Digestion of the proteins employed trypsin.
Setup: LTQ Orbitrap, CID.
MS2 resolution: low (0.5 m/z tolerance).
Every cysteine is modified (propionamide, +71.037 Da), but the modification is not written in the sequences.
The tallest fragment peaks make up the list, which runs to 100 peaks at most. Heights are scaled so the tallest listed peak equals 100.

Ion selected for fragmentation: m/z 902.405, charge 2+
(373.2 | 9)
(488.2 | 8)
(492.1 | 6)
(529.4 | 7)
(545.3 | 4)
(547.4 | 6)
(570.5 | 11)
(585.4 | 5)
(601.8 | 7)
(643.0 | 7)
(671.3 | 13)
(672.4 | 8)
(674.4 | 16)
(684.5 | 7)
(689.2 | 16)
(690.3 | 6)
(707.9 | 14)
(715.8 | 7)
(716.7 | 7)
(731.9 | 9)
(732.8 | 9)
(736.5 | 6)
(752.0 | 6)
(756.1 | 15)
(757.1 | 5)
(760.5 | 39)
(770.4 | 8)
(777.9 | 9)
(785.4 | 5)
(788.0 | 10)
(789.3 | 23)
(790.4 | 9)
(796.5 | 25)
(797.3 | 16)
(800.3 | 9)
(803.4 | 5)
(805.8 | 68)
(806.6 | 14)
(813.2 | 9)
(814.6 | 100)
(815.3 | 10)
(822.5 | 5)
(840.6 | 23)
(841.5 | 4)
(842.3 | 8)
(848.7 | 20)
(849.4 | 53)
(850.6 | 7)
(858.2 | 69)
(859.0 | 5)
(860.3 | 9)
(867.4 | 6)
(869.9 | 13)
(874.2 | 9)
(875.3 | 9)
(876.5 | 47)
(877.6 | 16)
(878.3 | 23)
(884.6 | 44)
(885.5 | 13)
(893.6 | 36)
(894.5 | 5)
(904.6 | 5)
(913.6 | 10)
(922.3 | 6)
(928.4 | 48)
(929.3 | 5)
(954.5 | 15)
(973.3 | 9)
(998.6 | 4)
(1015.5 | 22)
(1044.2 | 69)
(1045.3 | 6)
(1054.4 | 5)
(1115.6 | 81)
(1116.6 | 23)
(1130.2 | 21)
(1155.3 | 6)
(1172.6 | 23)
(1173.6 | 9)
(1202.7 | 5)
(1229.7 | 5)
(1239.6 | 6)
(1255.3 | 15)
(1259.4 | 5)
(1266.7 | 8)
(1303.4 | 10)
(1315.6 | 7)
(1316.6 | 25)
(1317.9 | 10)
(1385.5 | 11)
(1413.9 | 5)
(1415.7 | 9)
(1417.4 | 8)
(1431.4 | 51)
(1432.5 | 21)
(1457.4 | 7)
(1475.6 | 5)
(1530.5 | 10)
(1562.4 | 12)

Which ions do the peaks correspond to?
373.2: y4 | 488.2: y5 +D | 689.2: y8 +GGS | 760.5: y9 +A | 928.4: y11 +PA | 1015.5: y12 +S | 1417.4: y16 | 545.3: b6 | 674.4: b7 +E | 789.3: b8 +D | 876.5: b9 +S | 973.3: b10 +P | 1044.2: b11 +A | 1115.6: b12 +A | 1172.6: b13 +G | 1229.7: b14 +G | 1316.6: b15 +S | 1431.4: b16 +D | 814.6: b18++ +PV | 671.3: y8-H2O | 858.2: b19++ or b9-H2O | 893.6: prec-H2O++ | 690.3: y8 iso1 | 790.4: b8 iso1 | 877.6: b9 iso1 | 929.3: y11 iso1 | 1045.3: b11 iso1 | 1116.6: b12 iso1 | 1173.6: b13 iso1 | 1432.5: b16 iso1

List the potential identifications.
#1 KNSGGTEDSPAAGGSDPVSA: very strong

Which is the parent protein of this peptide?
PTS glucose transporter subunit IIA (CPZ25_020425, A0A4P9CF28), residues 471 to 490.

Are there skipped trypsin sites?
Uncut after K1; total 1.